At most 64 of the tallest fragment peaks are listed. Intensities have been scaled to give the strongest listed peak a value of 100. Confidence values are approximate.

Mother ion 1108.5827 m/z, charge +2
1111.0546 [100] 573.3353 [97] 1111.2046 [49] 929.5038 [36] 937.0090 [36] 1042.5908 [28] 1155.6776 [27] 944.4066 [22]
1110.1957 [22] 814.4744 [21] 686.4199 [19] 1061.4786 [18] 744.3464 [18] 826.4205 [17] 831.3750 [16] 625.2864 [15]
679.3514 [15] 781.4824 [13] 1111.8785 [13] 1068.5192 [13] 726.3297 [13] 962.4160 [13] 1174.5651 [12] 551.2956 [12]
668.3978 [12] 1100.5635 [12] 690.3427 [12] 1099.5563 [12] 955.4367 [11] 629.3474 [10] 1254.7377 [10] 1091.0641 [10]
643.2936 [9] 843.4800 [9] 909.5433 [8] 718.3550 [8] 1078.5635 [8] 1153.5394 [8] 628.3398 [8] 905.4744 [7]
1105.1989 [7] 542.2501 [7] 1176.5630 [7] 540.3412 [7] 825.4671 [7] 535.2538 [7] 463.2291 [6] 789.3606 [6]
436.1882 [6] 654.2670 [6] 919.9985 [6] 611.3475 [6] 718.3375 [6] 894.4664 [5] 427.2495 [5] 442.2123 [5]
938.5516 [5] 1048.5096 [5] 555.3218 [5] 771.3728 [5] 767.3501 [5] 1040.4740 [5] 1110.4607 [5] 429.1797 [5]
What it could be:
1. DLDPTTTSMVILDQLPSTIR	0.99
Modifications: none | Formula: C95H162N24O34S | Backbone bonds with an ion: 12 of 19 | Measured neutral mass: 2215.151 Da | Order not fixed by the main ion series: D1-D3, P4-T5, P16-R20
Fragment ions:
573.34: y5
686.42: y6
814.47: y7
929.50: y8
1042.59: y9
1155.68: y10
1254.74: y11
937.01: y17++
542.25: b5
643.29: b6
744.35: b7
831.38: b8
962.42: b9
1061.48: b10
1174.57: b11
555.32: y5-H2O
625.29: b6-H2O
726.33: b7-H2O
944.41: b9-H2O

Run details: Sample origin: Adineta vaga. The proteins underwent trypsin digestion. MS instrument: timsTOF Pro.